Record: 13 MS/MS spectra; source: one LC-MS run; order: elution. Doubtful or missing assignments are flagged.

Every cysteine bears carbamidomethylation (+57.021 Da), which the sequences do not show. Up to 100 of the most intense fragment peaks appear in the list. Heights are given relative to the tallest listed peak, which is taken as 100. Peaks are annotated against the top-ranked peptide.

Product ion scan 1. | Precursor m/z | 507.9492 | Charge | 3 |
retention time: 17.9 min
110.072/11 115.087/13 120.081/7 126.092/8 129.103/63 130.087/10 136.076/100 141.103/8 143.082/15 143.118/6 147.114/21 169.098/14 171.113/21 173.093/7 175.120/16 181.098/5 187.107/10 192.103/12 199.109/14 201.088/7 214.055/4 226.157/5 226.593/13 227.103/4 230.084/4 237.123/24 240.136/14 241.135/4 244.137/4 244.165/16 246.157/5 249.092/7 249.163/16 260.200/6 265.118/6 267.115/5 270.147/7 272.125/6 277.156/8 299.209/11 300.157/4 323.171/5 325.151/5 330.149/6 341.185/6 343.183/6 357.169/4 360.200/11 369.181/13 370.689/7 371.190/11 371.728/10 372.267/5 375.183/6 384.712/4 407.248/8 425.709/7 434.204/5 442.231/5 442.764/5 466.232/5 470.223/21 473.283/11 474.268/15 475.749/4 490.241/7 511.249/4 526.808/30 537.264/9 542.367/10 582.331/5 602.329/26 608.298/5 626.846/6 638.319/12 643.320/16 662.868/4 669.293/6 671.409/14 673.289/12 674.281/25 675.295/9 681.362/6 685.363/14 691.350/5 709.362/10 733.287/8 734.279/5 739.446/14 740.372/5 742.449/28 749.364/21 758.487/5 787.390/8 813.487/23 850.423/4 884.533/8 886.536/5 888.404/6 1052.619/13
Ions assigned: 147.11 (y1), 244.17 (y2), 372.27 (y3), 542.37 (y4), 671.41 (y5), 742.45 (y6), 371.73 (y6++), 813.49 (y7), 407.25 (y7++), 884.53 (y8), 442.76 (y8++), 1052.62 (y10), 526.81 (y10++), 626.85 (y12++), 474.27 (y14+++), 199.11 (b2), 270.15 (b3), 341.19 (b4), 470.22 (b5), 638.32 (b7), 709.36 (b8), 129.10 (y1-H2O), 130.09 (y1-NH3), 226.16 (y2-H2O), 582.33 (y11-H2O++), 181.10 (b2-H2O), 323.17 (b4-H2O), 691.35 (b8-H2O), 171.11 (a2), 442.23 (a5), 681.36 (a8), 240.14 (internal PAA), 272.13 (internal AAE), 369.18 (internal PAAE), 466.23 (internal PAAEP), 126.09 (imm(K(ac)-NH3)), 143.12 (imm(K(ac)))
Peptide call: TPAAEPAAAAEK(+42.01)KPK - leaning or TPAAEPAAAAEKK(+42.01)PK - doubtful
Localization is not certain.
Precursor neutral mass: 1520.826 Da

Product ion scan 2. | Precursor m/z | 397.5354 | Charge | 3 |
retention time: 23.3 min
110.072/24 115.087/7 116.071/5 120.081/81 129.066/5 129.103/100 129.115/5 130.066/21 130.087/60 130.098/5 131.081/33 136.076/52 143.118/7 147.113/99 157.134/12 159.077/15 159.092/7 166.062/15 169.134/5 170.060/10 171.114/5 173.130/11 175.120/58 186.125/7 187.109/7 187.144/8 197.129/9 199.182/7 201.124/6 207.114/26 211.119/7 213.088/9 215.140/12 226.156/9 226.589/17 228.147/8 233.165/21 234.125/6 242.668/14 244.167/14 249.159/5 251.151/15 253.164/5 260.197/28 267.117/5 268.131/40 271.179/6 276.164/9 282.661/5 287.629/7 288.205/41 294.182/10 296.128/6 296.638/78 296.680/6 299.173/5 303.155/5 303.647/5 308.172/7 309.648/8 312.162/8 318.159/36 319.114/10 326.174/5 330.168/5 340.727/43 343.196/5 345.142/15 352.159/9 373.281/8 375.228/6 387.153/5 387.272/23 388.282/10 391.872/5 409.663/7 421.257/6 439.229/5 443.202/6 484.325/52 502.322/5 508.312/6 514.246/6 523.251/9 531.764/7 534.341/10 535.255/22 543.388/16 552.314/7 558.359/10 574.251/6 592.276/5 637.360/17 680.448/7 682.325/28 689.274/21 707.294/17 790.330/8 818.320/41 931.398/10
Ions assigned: -
Peptide call: unidentified
Precursor neutral mass: 1189.584 Da

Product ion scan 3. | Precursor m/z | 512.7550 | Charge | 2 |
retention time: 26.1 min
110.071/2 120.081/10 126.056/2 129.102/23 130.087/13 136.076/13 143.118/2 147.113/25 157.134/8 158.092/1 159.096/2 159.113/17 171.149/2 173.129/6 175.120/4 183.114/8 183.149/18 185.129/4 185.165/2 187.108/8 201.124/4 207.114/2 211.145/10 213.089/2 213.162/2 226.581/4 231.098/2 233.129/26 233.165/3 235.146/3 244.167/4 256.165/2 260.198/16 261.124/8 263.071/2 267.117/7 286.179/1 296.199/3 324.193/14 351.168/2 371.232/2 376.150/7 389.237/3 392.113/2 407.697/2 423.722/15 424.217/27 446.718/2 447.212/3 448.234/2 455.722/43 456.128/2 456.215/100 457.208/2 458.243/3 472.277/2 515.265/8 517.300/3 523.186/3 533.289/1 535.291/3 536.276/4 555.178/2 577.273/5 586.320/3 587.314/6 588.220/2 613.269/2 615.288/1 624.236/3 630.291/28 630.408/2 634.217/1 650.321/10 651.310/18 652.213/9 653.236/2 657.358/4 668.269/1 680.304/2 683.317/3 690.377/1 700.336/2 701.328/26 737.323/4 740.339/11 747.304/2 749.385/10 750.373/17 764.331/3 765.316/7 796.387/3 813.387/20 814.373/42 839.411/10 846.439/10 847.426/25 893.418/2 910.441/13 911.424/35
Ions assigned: 147.11 (y1), 260.20 (y2), 389.24 (y3), 536.28 (y4), 651.31 (y5), 814.37 (y6), 911.42 (y7), 456.22 (y7++), 211.15 (b2), 765.32 (b6), 129.10 (y1-H2O), 130.09 (y1-NH3), 371.23 (y3-H2O), 472.28 (y4-CH4SO), 750.37 (y6-CH4SO), 847.43 (y7-CH4SO), 893.42 (y7-H2O), 424.22 (y7-CH4SO++), 447.21 (y7-H2O++), 747.30 (b6-H2O), 183.15 (a2), 737.32 (a6), 376.15 (internal PYD), 392.11 (internal DM(+15.99)Q(+0.98)), 523.19 (internal PYDM(+15.99)), 555.18 (internal YDM(+15.99)Q(+0.98)), 136.08 (imm(Y))
Peptide call: IPYDM(+15.99)Q(+0.98)LK - confident
Modified residues: oxidation on M5 and deamidation on Q6
Source protein: Cytochrome f (petA, P56771)
Precursor neutral mass: 1023.495 Da

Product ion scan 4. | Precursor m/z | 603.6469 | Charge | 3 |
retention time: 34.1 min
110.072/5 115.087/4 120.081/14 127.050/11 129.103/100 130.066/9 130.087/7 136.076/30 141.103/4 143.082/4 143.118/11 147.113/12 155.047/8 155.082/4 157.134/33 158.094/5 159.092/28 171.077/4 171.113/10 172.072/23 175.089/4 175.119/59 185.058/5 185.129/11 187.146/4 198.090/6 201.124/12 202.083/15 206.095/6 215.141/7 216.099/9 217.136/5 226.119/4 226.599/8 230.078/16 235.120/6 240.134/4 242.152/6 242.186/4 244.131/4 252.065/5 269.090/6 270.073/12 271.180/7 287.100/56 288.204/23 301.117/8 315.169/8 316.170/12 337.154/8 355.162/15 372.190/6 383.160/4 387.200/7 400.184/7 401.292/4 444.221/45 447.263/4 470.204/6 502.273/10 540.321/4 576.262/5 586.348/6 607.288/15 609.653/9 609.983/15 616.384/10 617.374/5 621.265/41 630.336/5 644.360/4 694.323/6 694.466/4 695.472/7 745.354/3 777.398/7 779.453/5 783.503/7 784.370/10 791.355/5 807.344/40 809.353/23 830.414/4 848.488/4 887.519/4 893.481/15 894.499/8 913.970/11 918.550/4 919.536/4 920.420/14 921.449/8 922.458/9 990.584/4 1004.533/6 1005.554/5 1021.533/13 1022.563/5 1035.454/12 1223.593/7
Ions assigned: 175.12 (y1), 288.20 (y2), 694.32 (y6), 809.35 (y7), 1223.59 (y11), 784.37 (y14++), 242.19 (b2), 586.35 (b5), 630.34 (b12++), 158.09 (y1-NH3), 271.18 (y2-NH3), 745.35 (y7-CH4SO), 120.08 (imm(F))
Peptide call: IKTDKPFGIN(+0.98)GSM(+15.99)DLR - tentative
Precursor neutral mass: 1807.919 Da

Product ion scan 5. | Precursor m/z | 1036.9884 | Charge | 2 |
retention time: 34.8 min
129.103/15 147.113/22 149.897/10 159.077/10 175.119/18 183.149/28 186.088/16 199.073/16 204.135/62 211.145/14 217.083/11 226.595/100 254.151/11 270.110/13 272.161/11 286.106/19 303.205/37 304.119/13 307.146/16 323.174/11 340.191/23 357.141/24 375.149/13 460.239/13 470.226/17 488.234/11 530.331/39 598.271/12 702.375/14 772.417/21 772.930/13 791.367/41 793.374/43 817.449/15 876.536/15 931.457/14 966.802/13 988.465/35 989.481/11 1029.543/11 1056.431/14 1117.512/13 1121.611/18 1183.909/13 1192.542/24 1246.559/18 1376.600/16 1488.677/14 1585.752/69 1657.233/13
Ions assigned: 147.11 (y1), 204.14 (y2), 303.21 (y3), 530.33 (y6), 702.38 (y8), 931.46 (y10), 988.47 (y11), 1117.51 (y12), 1246.56 (y13), 1488.68 (y15), 1585.75 (y16), 793.37 (y16++), 488.23 (b5), 129.10 (y1-H2O), 470.23 (b5-H2O), 460.24 (a5), 375.15 (internal SESA), 598.27 (internal PLEEE)
Peptide call: LSESAPLEEEGNDGN(+0.98)GAVVGK - confident
Modified residues: deamidation on N15
Precursor neutral mass: 2071.962 Da

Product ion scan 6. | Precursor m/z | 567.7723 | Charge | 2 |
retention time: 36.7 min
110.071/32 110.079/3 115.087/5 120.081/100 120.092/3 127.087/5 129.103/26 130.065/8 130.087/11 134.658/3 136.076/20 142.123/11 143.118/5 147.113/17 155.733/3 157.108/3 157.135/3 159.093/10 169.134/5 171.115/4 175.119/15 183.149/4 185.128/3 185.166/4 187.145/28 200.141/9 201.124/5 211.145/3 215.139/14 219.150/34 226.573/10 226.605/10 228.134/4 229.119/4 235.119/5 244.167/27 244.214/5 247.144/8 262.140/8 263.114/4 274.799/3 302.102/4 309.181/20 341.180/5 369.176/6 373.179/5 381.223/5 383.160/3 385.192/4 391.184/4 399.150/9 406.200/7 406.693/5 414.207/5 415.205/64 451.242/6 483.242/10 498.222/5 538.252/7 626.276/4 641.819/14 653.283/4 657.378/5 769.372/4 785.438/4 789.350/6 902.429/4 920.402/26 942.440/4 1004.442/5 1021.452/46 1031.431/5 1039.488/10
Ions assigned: 147.11 (y1), 262.14 (y2), 391.18 (y3), 538.25 (y4), 653.28 (y5), 920.40 (y8), 1021.45 (y9), 215.14 (b2), 369.18 (b4), 129.10 (y1-H2O), 130.09 (y1-NH3), 187.15 (a2), 341.18 (a4), 120.08 (imm(F))
Peptide call: ITN(-17.03)GLDFEDK - leaning
Precursor neutral mass: 1133.530 Da

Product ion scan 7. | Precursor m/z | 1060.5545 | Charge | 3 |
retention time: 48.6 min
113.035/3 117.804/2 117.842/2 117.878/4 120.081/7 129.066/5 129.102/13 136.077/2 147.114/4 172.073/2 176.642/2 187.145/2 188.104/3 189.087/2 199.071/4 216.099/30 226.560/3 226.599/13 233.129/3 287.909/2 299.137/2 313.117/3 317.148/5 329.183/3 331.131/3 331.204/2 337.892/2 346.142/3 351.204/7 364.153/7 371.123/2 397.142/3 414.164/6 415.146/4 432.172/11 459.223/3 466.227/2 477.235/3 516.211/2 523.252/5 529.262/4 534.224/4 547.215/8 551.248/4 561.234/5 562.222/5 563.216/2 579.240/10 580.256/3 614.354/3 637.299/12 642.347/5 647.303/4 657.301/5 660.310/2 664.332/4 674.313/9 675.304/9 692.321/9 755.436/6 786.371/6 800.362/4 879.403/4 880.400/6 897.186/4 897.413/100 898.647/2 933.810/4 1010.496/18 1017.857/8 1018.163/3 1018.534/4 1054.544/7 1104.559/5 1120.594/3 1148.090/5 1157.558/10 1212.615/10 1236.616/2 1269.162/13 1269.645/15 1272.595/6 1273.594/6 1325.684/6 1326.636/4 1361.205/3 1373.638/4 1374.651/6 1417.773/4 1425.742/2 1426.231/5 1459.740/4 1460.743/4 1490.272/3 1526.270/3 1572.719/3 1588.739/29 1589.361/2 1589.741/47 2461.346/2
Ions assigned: 147.11 (y1), 1104.56 (y20++), 1148.09 (y21++), 1212.62 (y22++), 1269.16 (y23++), 1325.68 (y24++), 1361.21 (y25++), 1425.74 (y26++), 1490.27 (y27++), 329.18 (b3), 529.26 (b5), 642.35 (b6), 755.44 (b7), 129.10 (y1-H2O), 580.26 (y5-NH3), 1459.74 (y13-H2O), 1010.50 (b10-H2O), 1426.23 (b27-H2O++), 614.35 (a6), 1054.54 (precursor-NH3+++), 136.08 (imm(Y)), 1460.74 (y13-H2O M+1)
Peptide call: KAEEALIESGLNYAIVRPGGMERPTDAYK picked at isotope +1 - fairly confident
Modified residues: none
Precursor neutral mass: 3178.642 Da (M+1 peak)

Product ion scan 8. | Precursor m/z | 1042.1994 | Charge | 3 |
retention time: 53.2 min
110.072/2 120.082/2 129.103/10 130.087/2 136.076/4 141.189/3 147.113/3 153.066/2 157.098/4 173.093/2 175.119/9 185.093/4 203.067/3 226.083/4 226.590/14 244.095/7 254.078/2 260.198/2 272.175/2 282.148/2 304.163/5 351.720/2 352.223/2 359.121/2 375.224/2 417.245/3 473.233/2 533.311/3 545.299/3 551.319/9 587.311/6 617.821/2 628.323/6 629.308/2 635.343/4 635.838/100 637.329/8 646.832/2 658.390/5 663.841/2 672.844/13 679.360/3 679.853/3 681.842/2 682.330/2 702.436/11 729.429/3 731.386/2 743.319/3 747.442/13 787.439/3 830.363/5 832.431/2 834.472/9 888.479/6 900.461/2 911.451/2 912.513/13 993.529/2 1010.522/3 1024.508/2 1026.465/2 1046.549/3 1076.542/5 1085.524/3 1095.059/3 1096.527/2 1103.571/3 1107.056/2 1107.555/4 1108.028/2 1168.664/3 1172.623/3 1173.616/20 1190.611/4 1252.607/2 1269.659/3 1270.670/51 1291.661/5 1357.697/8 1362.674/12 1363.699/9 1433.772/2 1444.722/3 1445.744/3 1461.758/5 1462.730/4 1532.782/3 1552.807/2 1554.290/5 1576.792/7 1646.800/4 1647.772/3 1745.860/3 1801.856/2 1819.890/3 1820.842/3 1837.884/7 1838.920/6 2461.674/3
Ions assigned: 175.12 (y1), 304.16 (y2), 417.25 (y3), 545.30 (y4), 658.39 (y5), 787.44 (y6), 888.48 (y7), 1173.62 (y10), 587.31 (y10++), 1270.67 (y11), 635.84 (y11++), 1357.70 (y12), 679.36 (y12++), 1444.72 (y13), 1646.80 (y15), 1745.86 (y16), 551.32 (b5-NH3), 747.44 (b7-NH3), 834.47 (b8-NH3), 1046.55 (b10-NH3), 1103.57 (b11-NH3), 1190.61 (b12-NH3), 1291.66 (b13-NH3), 1362.67 (b14-NH3), 681.84 (b14-NH3++), 1461.76 (b15-NH3), 731.39 (b15-NH3++), 1576.79 (b16-NH3), 1837.88 (b19-NH3), 157.10 (internal SP-CO), 173.09 (internal TA), 185.09 (internal SP), 203.07 (internal DS), 282.15 (internal SPP)
Peptide call: QLKPTPVSPDGSTAVDSSSPPSTTELQIQ(+0.98)R - fairly confident
Modified residues: deamidation on Q29
Precursor neutral mass: 3123.576 Da

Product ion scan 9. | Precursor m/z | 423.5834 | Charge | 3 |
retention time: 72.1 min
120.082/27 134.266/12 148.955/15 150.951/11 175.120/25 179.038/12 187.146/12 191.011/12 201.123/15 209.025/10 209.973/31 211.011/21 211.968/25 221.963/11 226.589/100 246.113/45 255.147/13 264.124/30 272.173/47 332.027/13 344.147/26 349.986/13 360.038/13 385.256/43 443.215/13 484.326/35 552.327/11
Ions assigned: 175.12 (y1), 272.17 (y2), 385.26 (y3), 484.33 (y4), 344.15 (b3), 443.22 (b4), 255.15 (y2-NH3), 201.12 (a2)
Peptide call: LDDVIDLVIPR picked at isotope +1 - confident
Modified residues: none
Precursor neutral mass: 1267.728 Da (M+1 peak)

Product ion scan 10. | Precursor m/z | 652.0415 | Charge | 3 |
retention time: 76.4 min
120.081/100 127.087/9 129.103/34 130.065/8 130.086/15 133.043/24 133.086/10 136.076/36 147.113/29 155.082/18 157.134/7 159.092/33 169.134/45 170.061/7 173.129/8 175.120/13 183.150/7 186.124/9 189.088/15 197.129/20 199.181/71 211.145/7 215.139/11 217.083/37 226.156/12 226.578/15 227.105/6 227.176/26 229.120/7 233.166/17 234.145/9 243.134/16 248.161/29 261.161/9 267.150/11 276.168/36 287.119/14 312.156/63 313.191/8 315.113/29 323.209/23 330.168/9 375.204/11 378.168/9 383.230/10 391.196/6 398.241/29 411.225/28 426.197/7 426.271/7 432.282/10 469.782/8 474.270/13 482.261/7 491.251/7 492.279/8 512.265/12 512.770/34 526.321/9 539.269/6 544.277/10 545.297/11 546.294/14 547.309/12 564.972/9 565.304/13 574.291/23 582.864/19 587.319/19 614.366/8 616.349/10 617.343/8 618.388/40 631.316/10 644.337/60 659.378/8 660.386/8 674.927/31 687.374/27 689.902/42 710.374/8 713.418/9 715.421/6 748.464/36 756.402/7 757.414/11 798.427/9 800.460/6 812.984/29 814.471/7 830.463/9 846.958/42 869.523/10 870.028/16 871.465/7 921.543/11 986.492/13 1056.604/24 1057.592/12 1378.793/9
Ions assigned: 175.12 (y1), 469.78 (y8++), 526.32 (y9++), 582.86 (y10++), 618.39 (y11++), 674.93 (y12++), 748.46 (y13++), 812.98 (y14++), 869.52 (y15++), 217.08 (b2), 330.17 (b3), 921.54 (y8-NH3), 312.16 (b3-H2O), 189.09 (a2), 120.08 (imm(F)), 870.03 (y15++ M+1)
Peptide call: SELQ(+0.98)FLALLPSLRPNVR - confident
Modified residues: deamidation on Q4
Source protein: NAD(P)H-quinone oxidoreductase subunit N, chloroplastic (ndhN, Q9LVM2)
Precursor neutral mass: 1953.103 Da

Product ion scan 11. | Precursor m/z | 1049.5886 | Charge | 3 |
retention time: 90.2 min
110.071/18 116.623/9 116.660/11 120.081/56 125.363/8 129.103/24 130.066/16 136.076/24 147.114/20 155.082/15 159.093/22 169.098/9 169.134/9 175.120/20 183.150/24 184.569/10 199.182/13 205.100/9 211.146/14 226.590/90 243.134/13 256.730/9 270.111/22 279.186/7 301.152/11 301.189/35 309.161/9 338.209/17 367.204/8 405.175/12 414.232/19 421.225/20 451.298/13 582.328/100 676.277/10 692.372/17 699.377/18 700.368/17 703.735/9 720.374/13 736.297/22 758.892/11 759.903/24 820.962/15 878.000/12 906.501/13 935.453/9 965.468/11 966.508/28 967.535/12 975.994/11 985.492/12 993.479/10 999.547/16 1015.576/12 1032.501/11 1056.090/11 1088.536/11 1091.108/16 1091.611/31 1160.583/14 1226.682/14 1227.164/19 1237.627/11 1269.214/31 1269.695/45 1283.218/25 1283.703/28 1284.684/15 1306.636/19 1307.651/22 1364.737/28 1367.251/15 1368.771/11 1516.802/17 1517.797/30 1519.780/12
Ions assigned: 147.11 (y1), 301.15 (y3), 414.23 (y4), 582.33 (y6), 966.51 (y10), 421.23 (b6++), 820.96 (b14++), 1091.11 (b19++), 1226.68 (b22++), 1283.22 (b23++), 1367.25 (b25++), 129.10 (y1-H2O), 120.08 (imm(F)), 159.09 (imm(W)), 1091.61 (b19++ M+1)
Peptide call: NWLRRDLNVVGFGLIGWLAPSSIPAIN(-17.03)GK - doubtful
Precursor neutral mass: 3145.744 Da

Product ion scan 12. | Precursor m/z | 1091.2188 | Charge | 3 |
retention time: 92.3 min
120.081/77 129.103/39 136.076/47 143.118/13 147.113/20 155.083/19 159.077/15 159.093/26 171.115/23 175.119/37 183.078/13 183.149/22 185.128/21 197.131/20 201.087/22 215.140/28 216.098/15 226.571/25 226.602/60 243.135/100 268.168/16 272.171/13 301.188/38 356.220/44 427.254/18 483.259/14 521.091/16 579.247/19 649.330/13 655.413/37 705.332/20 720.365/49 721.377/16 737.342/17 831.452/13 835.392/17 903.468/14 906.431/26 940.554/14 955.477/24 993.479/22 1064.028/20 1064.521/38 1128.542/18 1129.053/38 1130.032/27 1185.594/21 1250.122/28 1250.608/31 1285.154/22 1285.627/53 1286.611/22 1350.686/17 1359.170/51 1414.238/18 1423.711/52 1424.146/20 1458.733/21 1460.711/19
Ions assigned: 175.12 (y1), 831.45 (y7), 1460.71 (y13), 955.48 (y17++), 1064.52 (y19++), 1129.05 (y20++), 1250.12 (y22++), 1285.63 (y23++), 1359.17 (y24++), 1458.73 (y26++), 243.14 (b2), 356.22 (b3), 427.25 (b4), 1185.59 (b21++), 215.14 (a2), 301.19 (internal KAT), 120.08 (imm(F))
Peptide call: LELAQFAELEAFSQFSSDLDKATQ(+0.98)NQLAR - doubtful or LELAQFAELEAFSQFSSDLDKATQN(+0.98)QLAR - doubtful or LELAQFAELEAFSQFSSDLDKATQNQ(+0.98)LAR - doubtful or LELAQFAELEAFSQ(+0.98)FSSDLDKATQNQLAR - doubtful
Localization is not certain.
Source protein: ATP synthase subunit alpha, chloroplastic (atpA, P56757)
Precursor neutral mass: 3270.635 Da

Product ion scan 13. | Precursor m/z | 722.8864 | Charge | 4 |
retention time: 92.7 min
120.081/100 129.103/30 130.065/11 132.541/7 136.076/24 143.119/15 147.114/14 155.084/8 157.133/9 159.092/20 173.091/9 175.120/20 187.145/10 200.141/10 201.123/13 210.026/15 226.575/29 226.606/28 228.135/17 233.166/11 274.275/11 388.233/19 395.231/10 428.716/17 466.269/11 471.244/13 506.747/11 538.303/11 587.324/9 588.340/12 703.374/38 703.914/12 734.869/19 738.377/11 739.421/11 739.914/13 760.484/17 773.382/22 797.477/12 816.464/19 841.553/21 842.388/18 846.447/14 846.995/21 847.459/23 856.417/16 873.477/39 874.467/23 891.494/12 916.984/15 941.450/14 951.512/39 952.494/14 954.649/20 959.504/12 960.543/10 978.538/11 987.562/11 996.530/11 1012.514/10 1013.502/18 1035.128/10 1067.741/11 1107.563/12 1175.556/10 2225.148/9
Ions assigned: 175.12 (y1), 388.23 (y4), 588.34 (y6), 703.37 (y7), 816.46 (y8), 873.48 (y9), 842.39 (b10), 941.45 (b11), 120.08 (imm(F))
Peptide call: IPGGACSGAAVAVATNAVDFALGIDTVGGVR picked at isotope +2 - fairly confident
Modified residues: only the fixed ones
Precursor neutral mass: 2887.516 Da (M+2 peak)

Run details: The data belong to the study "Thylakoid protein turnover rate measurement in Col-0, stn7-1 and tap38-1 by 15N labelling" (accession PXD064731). Taxon: Arabidopsis thaliana. The study asks how state transitions affect thylakoid protein turnover in Arabidopsis. In vivo 15N labelling was used to measure turnover rates in wild type Col-0 and in stn7-1 and tap38-1 knockout mutants, which are locked in State I and State II respectively. Only two wild-type runs, at labelling time points T0 and T1, are present here. Thylakoid proteins reduced (TCEP), alkylated (iodoacetamide), trypsin in-solution digest, C18 desalting; nano-LC (Ultimate 3000, PepMap C18) on Orbitrap Exploris 240 with a long acetonitrile gradient; 15N metabolic labelling for turnover. Protease used: trypsin. Acquisition: HCD on Orbitrap Exploris 240.